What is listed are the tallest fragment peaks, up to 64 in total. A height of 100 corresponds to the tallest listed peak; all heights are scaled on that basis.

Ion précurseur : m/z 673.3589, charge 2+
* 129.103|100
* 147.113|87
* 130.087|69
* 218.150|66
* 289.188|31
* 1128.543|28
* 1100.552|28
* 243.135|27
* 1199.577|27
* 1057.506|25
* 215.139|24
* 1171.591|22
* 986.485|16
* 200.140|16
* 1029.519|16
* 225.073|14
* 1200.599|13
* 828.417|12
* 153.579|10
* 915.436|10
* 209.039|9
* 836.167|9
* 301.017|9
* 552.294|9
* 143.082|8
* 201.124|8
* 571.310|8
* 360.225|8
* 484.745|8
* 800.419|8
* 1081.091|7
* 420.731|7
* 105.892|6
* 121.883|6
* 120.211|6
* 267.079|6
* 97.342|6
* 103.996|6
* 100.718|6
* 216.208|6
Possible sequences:
1. LETARQESAAAAK (near certain, 99%)
Modified residues: none
Chemical formula: C55H96N18O21
Monoisotopic mass: 1344.6997 Da
Precursor error: +2.6 ppm
Explained intensity: 68%
Bond coverage: 8 of 12
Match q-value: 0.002
Protein: OmpA-like domain-containing protein (NITMOv2_2507, A0A0K2GD97)
Protein's organism: Nitrospira moscoviensis
Measured neutral mass: 1344.703 Da
Order taken from the database: L1-E2, T3-R5, Q6-E7
Peak assignments:
y1-H2O	129.103
y1-NH3	130.087
internal AA	143.082
y1	147.113
y2-H2O	200.140
y2-NH3	201.124
a2	215.139
y2	218.150
b2	243.135
y3	289.188
y4	360.225
b9-H2O^2+	484.745
y11^2+	552.294
b5	571.310
b7	828.417
b8	915.436
b9	986.485
b11	1128.543

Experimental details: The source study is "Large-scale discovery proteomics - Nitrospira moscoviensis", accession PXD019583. Origin (species): Nitrospira moscoviensis. Experimental condition: strain: M-1; genome: NZ_CP011801.1; material: cells; medium: NOB mineral salts medium with nitrite; setting: membrane bioreactor, steady state; extract: membrane protein fraction (DDM solubilised). Proteolysis: trypsin. The peptides were measured on Q Exactive.